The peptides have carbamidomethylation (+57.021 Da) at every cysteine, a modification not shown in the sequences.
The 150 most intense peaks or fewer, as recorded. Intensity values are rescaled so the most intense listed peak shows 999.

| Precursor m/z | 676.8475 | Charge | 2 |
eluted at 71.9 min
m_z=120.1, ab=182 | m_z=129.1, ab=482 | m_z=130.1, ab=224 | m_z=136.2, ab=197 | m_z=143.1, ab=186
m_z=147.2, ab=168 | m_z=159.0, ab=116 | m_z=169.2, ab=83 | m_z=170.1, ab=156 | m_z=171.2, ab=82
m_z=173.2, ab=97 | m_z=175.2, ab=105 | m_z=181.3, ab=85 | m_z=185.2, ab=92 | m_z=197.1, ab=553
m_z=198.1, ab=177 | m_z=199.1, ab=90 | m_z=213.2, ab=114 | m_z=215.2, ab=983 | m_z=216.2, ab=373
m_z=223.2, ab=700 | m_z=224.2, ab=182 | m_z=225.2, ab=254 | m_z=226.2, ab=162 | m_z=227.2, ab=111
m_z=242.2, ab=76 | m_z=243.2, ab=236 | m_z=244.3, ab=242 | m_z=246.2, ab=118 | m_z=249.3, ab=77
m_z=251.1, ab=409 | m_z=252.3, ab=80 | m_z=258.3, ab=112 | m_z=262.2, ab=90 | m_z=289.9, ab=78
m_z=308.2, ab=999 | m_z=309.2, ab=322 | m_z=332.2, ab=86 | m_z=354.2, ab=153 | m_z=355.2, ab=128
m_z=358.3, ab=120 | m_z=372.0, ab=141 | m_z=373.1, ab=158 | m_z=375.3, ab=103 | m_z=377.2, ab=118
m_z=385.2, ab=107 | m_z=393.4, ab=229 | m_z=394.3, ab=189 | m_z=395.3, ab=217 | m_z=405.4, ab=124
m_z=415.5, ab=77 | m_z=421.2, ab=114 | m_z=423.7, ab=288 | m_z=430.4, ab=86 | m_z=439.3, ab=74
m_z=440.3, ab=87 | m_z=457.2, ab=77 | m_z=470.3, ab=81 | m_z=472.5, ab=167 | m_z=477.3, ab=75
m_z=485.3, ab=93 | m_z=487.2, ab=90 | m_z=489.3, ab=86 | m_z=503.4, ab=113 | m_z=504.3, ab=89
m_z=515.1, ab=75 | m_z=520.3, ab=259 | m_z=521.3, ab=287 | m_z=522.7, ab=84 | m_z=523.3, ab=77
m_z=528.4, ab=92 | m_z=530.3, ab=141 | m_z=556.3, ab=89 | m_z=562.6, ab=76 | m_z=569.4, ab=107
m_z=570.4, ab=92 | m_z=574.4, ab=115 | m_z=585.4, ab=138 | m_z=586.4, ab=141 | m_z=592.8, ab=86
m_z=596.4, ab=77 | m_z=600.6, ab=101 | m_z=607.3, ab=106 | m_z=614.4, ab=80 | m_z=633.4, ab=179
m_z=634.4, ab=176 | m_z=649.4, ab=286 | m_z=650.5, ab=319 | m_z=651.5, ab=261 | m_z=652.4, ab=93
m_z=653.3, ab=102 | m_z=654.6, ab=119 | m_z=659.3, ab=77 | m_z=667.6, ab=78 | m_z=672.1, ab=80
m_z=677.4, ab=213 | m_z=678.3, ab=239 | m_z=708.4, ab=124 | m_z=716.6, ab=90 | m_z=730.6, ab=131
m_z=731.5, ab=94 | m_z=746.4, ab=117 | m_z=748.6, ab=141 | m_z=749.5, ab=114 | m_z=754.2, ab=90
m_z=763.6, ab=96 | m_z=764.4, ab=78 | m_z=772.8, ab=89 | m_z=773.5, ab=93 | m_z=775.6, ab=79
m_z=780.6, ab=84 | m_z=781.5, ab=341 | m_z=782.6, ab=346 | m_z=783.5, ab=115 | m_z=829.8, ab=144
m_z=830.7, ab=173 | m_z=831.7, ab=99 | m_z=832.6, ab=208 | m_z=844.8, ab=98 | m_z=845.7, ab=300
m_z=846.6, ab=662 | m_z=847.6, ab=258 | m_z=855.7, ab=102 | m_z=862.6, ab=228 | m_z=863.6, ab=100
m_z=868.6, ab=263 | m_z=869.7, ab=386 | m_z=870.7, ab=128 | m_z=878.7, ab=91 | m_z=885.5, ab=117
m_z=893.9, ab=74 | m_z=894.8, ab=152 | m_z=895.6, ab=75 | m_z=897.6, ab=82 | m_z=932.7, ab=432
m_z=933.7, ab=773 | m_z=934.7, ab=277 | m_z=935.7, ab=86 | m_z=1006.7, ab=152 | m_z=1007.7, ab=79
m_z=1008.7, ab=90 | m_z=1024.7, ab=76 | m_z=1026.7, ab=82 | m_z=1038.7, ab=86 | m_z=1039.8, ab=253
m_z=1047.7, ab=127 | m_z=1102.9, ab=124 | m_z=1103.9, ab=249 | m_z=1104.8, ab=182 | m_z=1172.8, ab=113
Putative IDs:
1. SYGISPDIVM[Oxidation]VR [99%]
PTMs: oxidation on M10; Calculated monoisotopic mass: 1351.6806 Da; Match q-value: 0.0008; Protein: CTP synthase (pyrG, Q9RU23); Measured neutral mass: 1351.680 Da
Explained peaks:
136.2 imm Y
175.2 y1+
223.2 a2+
251.1 b2+
308.2 b3+
393.4 a4+
421.2 y3+ or b4+
520.3 y4+
523.3 y9++
633.4 y5+
748.6 y6+
845.7 y7+
932.7 y8+
1102.9 y10+

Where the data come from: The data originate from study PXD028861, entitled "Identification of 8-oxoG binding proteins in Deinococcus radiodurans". Organism(s): Deinococcus radiodurans R1 = ATCC 13939 = DSM 20539. Sample details: strain: R1 (ATCC 13939); material: whole-cell lysate; genotype: wild type; treatment: 8-oxoG-modified RNA bait; medium: TGY; time: harvested at OD600 0.8; extract: RNA affinity pull-down eluate. For digestion, trypsin was used. Dissociation method: HCD. Fragment tolerance: 0.5 m/z.